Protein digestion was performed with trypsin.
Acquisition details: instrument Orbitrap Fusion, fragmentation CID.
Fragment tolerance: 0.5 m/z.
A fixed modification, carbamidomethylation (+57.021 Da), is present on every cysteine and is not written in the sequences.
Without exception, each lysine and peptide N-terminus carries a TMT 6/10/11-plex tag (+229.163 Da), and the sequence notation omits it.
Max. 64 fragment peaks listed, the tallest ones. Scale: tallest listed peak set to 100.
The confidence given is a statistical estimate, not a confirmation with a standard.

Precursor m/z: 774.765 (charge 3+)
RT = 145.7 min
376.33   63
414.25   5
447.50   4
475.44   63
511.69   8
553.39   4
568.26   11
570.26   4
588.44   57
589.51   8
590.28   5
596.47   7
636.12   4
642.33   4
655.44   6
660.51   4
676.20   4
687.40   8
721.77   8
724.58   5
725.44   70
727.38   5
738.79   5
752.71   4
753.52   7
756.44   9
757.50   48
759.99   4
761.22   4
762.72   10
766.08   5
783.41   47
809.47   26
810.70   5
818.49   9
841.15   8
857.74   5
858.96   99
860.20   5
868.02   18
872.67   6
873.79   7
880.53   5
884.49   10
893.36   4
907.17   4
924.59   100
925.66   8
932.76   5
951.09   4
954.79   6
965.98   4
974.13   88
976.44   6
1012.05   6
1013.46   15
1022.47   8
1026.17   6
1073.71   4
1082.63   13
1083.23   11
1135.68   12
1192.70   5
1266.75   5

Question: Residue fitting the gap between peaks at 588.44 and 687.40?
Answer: A difference of 98.96 is observed; it matches valine (V), residue mass 99.07.

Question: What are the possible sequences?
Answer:
1. VCFQEELGQEVSVLVK (confidence 0.99)

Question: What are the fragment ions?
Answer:
y1+	376.33
y2+	475.44
b7++	568.26
y3+	588.44
y3+ M+1	589.51
y4+	687.40
b10++	725.44
y5-H2O+	756.44
b12-H2O++	809.47
b12++	818.49
b13-H2O++	858.96
b13++	868.02
y6+	873.79
b5+	893.36
b14++	924.59
b15++	974.13
b6+	1022.47
b7+	1135.68
b8+	1192.70

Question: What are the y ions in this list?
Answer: y1, y2, y3, y4 and y6.

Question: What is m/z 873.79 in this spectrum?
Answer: Assignment for m/z 873.79: y6+, i.e. the last 6 residues (VSVLVK), charge 1+.

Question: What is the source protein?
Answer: Glycoprotein 25l (PAPYR_1553, A0ABQ8UWD0), residues 28 to 43.

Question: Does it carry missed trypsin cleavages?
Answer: The peptide contains none.